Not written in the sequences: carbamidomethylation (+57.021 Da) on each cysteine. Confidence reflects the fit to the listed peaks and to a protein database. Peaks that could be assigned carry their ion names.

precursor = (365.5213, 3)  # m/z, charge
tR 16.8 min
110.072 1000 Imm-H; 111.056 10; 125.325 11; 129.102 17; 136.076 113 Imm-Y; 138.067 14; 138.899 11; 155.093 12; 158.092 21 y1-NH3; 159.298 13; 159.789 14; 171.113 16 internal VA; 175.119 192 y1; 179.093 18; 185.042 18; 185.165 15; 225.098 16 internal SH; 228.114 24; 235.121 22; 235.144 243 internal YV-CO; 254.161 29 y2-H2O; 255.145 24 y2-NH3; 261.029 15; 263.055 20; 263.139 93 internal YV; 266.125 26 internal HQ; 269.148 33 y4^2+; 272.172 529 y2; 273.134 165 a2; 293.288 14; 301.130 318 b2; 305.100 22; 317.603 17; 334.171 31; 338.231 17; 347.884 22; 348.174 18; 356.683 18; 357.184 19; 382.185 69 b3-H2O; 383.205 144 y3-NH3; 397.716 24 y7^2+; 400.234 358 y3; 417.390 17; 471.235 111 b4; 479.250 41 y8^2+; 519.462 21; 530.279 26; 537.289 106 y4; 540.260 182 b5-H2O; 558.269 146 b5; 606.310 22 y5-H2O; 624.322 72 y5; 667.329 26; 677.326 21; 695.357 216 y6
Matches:
  HYVASHQPR	99%
Molecular formula: C48H71N17O13 | Theoretical neutral mass: 1093.5417 Da | Error: +0.3 ppm | Intensity explained: 89% | Cleavages seen: 8 of 8

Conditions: Sample species: Homo sapiens. MS/MS fragmentation: HCD.